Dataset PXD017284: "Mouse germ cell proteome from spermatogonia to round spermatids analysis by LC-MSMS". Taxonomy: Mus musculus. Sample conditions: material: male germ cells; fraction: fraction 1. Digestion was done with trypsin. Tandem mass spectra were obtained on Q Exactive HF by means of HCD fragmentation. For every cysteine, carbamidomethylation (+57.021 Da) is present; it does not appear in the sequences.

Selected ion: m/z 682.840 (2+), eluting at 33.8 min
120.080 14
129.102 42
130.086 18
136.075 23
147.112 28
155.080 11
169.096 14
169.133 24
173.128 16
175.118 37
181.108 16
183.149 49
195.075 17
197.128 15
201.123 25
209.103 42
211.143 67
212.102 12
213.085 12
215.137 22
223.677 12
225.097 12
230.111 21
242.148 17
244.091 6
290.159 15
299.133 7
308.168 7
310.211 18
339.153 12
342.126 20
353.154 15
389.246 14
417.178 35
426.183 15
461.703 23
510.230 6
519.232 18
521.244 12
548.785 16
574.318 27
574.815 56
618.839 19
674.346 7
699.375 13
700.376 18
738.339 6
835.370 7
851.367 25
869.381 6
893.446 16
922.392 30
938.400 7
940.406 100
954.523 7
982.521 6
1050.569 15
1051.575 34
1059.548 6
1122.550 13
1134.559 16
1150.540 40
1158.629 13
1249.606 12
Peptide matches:
1. HSQPASSSSAPLVP: 99%
Modifications: none | Theoretical neutral mass: 1363.6732 Da | Matched intensity: 28% | Cleavages seen: 7 of 13 | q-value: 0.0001 | Taxon: Mus musculus | Order taken from the database: H1-S2, P4-A5, S6-A10
Assigned peaks: y2 at 215.137, b2 at 225.097, b3 at 353.154, b5 at 521.244, b10 at 940.406, b11++ at 519.232, b12 at 1150.540, b13 at 1249.606, y2-H2O at 197.128, y3-H2O at 310.211, b7-H2O++ at 339.153, b9-H2O++ at 426.183, b10-H2O at 922.392, b10-H2O++ at 461.703, b11-H2O++ at 510.230, a12 at 1122.550